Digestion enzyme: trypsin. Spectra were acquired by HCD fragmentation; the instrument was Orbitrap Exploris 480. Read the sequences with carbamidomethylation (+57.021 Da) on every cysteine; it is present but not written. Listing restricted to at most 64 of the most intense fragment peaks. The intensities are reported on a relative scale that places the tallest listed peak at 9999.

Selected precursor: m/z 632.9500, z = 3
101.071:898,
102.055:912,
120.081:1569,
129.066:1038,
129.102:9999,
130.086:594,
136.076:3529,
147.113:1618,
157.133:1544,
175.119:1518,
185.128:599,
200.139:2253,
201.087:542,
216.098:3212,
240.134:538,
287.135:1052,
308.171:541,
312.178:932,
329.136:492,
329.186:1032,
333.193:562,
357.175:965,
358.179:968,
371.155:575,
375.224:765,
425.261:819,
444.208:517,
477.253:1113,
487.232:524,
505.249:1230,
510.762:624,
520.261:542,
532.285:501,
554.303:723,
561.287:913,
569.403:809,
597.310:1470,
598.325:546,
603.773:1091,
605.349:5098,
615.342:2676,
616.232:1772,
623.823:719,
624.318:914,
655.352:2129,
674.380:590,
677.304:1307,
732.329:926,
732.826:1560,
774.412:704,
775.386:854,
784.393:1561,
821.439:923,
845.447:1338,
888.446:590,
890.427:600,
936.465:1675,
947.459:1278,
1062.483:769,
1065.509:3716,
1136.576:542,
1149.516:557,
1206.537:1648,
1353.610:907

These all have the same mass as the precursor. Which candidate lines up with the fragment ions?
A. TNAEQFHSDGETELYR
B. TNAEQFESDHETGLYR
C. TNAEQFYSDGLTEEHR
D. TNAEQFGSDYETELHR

D: TNAEQFGSDYETELHR.

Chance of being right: 99%
Peak assignments: 101.07 imm(Q), 102.06 imm(E), 120.08 imm(F), 136.08 imm(Y), 175.12 y1, 216.10 b2, 287.14 b3, 312.18 y2, 425.26 y3, 554.30 y4, 603.77 y10 2+, 655.35 y5, 677.30 y11 2+, 732.33 y12-H2O 2+, 732.83 y12-NH3 2+, 784.39 y6, 947.46 y7, 1062.48 y8, 1149.52 y9, 1206.54 y10, 1353.61 y11
Likely co-fragmented peptide: AIEKADM[Oxidation]LYAEIDRNK (3+, m/z 632.65): 147.11 y1, 185.13 b2, 532.29 y4, 774.41 y6, 845.45 y7, 888.45 b8